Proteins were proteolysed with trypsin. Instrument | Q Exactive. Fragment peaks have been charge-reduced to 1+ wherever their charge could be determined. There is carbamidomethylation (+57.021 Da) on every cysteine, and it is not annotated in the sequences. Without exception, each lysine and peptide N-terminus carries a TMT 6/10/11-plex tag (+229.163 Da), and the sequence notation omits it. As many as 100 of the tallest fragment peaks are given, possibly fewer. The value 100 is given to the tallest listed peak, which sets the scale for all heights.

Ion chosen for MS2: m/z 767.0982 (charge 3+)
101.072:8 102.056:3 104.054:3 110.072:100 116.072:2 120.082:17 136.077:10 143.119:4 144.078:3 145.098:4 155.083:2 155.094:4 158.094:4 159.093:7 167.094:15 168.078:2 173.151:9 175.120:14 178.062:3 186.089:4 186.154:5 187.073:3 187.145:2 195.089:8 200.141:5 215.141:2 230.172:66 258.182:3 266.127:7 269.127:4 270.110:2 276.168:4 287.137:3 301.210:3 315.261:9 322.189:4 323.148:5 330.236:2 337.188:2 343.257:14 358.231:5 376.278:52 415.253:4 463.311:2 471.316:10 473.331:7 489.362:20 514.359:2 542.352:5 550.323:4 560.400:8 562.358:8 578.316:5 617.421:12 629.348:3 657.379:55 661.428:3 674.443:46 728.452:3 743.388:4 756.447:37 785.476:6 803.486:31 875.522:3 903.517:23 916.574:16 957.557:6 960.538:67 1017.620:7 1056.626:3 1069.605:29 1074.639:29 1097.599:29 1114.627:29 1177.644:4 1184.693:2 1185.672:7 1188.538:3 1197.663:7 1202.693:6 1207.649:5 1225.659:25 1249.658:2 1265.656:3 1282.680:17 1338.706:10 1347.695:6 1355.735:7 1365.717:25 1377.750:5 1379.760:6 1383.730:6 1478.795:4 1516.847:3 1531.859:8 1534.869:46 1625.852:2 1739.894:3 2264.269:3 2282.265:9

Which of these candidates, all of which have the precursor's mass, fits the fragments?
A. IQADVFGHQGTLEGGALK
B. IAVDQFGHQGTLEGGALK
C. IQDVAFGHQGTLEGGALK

A, IQADVFGHQGTLEGGALK. The b and y ion matches total 23 for A, 20 for B and 21 for C.

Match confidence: 0.99
Fragment ions: 101.072 is Q immonium, 102.056 is E immonium, 110.072 is H immonium, 120.082 is F immonium, 158.094 is internal-QG-CO, 167.094 is internal-GH-CO, 186.089 is internal-QG, 187.073 is internal-AD, 187.145 is internal-TL-CO, 195.089 is internal-GH, 215.141 is internal-TL, 230.172 is cleaved tag, 266.127 is internal-HQ, 269.127 is internal-QGT-H2O, 287.137 is internal-QGT, 315.261 is a1, 323.148 is internal-GHQ, 343.257 is b1, 376.278 is y1, 471.316 is b2, 489.362 is y2, 514.359 is a3, 542.352 is b3, 560.400 is y3, 617.421 is y4, 657.379 is b4, 674.443 is y5, 728.452 is a5, 756.447 is b5, 785.476 is y6-H2O, 803.486 is y6, 875.522 is a6, 903.517 is b6, 916.574 is y7, 960.538 is b7, 1017.620 is y8, 1056.626 is y9-H2O, 1069.605 is a8, 1074.639 is y9, 1097.599 is b8, 1184.693 is y10-H2O, 1185.672 is y10-NH3, 1197.663 is a9, 1202.693 is y10, 1207.649 is b9-H2O, 1225.659 is b9, 1265.656 is b10-NH3, 1282.680 is b10, 1355.735 is a11, 1365.717 is b11-H2O, 1379.760 is y12-NH3, 1383.730 is b11, 1478.795 is b12-H2O, 1625.852 is b13, 1739.894 is b15